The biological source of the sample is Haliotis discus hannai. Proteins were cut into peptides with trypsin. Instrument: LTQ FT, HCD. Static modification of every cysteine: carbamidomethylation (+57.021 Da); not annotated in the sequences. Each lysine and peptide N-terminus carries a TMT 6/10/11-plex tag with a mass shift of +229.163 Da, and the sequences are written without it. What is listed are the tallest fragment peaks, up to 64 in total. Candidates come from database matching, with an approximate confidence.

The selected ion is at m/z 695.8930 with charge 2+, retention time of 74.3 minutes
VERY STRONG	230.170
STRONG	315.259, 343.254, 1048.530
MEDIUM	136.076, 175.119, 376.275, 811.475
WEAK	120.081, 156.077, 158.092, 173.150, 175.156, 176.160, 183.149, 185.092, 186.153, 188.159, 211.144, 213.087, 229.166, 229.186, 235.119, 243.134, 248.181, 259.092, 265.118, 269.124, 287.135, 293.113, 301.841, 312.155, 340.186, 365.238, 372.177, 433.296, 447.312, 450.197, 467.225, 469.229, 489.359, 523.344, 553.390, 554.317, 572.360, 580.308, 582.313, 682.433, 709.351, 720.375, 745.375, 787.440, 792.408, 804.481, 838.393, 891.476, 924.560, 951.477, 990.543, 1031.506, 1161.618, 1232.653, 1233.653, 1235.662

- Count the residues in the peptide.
  The peptide is 9 residues long.

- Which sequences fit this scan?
  IPLEELYER
How sure: high, 99%

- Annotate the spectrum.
  136.076 is Imm-Y, 158.092 is y1-NH3, 175.119 is y1, 183.149 is internal PL-CO, 211.144 is internal PL, 230.170 is cleaved tag, 243.134 is internal LE, 259.092 is internal EE, 265.118 is internal YE-CO, 287.135 is y2-NH3, 293.113 is internal YE, 315.259 is a1, 340.186 is internal PLE, 343.254 is b1, 372.177 is internal LEE, 450.197 is y3-NH3, 467.225 is y3, 469.229 is internal PLEE, 553.390 is b3, 580.308 is y4, 582.313 is internal PLEEL, 682.433 is b4, 709.351 is y5, 745.375 is internal PLEELY, 811.475 is b5, 838.393 is y6, 924.560 is b6, 951.477 is y7, 1031.506 is y8-NH3, 1048.530 is y8